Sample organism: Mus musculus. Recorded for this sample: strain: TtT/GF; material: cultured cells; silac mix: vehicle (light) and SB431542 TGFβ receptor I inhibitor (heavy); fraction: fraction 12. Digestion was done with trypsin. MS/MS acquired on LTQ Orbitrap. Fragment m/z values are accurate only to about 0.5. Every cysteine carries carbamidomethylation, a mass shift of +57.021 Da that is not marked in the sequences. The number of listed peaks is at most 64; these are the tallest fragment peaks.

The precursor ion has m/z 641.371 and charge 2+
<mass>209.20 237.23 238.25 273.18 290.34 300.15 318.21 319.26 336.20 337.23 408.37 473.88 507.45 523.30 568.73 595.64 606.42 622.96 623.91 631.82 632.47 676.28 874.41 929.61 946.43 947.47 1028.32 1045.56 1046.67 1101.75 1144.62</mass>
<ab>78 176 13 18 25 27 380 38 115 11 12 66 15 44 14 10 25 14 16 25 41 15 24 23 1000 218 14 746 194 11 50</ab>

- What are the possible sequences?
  {"HVVPNEVVVQR(+6)": "almost certain"}

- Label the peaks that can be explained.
  y(5)+ = 606.42, y(8)+ = 946.43, y(8)++ = 473.88, y(9)+ = 1045.56, y(9)++ = 523.30, y(10)+ = 1144.62, b(2)+ = 237.23, b(3)+ = 336.20, b(6)+ = 676.28, b(8)+ = 874.41, y(8)-NH3+ = 929.61, b(3)-H2O+ = 318.21, a(2)+ = 209.20, prec-H2O++ = 632.47, y(8)+ iso1 = 947.47, y(9)+ iso1 = 1046.67

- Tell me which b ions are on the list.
  b2, b3, b6 and b8.

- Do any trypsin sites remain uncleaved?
  No.